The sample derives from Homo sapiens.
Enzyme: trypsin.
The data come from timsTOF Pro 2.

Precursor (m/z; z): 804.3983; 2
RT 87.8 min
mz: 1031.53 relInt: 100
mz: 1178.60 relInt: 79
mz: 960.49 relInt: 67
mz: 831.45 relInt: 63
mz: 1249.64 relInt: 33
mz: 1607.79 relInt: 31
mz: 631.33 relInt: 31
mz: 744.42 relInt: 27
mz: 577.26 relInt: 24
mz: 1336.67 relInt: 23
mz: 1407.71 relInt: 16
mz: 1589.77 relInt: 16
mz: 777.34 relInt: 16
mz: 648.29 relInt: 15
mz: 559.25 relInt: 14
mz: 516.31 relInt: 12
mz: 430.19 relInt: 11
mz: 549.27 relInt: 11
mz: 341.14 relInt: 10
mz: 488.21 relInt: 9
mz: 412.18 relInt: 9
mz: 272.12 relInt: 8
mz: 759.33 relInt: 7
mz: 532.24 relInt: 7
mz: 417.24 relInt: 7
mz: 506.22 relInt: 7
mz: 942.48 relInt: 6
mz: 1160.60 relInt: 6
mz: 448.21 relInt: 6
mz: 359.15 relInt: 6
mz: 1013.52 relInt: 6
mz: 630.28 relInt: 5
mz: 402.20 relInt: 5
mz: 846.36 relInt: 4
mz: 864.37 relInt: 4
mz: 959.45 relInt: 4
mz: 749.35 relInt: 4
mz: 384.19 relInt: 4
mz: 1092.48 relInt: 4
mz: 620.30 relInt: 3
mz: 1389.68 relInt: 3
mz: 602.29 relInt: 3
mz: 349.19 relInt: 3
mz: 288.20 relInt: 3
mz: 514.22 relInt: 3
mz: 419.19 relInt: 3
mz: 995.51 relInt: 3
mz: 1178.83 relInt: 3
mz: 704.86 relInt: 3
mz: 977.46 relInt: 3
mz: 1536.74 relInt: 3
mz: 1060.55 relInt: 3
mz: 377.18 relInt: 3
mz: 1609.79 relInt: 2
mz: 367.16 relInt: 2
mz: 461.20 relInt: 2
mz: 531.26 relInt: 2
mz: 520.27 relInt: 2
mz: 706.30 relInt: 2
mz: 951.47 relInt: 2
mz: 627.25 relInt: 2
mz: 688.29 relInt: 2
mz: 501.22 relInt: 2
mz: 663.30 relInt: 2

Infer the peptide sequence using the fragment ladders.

Precursor: m/z 804.3983; charge: 2+; neutral mass: 1606.782 Da.

Reading the y ions from the C-terminus, with water plus a proton (19.018) as the start:
y2 288.20: +269.18 = possibly L/I + R (order not shown)
y3 417.24: +129.04 = E
y4 516.31: +99.07 = V
y5 631.33: +115.02 = D
y6 744.42: +113.09 = L/I
y7 831.45: +87.03 = S
y8 960.49: +129.04 = E
y9 1031.53: +71.04 = A
y10 1178.60: +147.07 = F
y11 1249.64: +71.04 = A
y12 1336.67: +87.03 = S
y13 1407.71: +71.04 = A
y14 1536.74: +129.03 = E
Remaining mass between the last y ion and MH+: 71.05 = A

b series, N-terminal end first, starting from the mass of a proton (1.007):
b? 272.12: +271.11 = possibly D + R (order not shown)
b? 359.15: +87.03 = S
b? 430.19: +71.04 = A
b? 577.26: +147.07 = F
b? 648.29: +71.03 = A
b? 777.34: +129.05 = E
b? 864.37: +87.03 = S
b? 977.46: +113.09 = L/I
b? 1092.48: +115.02 = D

That gives AEASAFAESLDVE[269.18]; these steps do not settle the rest. Leu and Ile weigh the same, so both are written L.

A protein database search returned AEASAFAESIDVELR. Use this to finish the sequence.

The gap of 269.18 is LR, calculated 269.185.
Peptide mass: 1606.784 Da (calculated).

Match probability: 0.99
Marked peaks:
y2	288.20
y3	417.24
y4	516.31
y5	631.33
y6	744.42
y7	831.45
y8	960.49
y9	1031.53
y10	1178.60
y11	1249.64
y12	1336.67
y13	1407.71
y14	1536.74
b3	272.12
b4	359.15
b5	430.19
b6	577.26
b7	648.29
b8	777.34
b9	864.37
b10	977.46
b11	1092.48
y8-H2O	942.48
y9-H2O	1013.52
y13-H2O	1389.68
b4-H2O	341.14
b5-H2O	412.18
b6-H2O	559.25
b7-H2O	630.28
b8-H2O	759.33
b9-H2O	846.36
b10-H2O	959.45
a5	402.20
a6	549.27
a7	620.30
prec	1607.79
int. ASAF	377.18
int. AFAE	419.19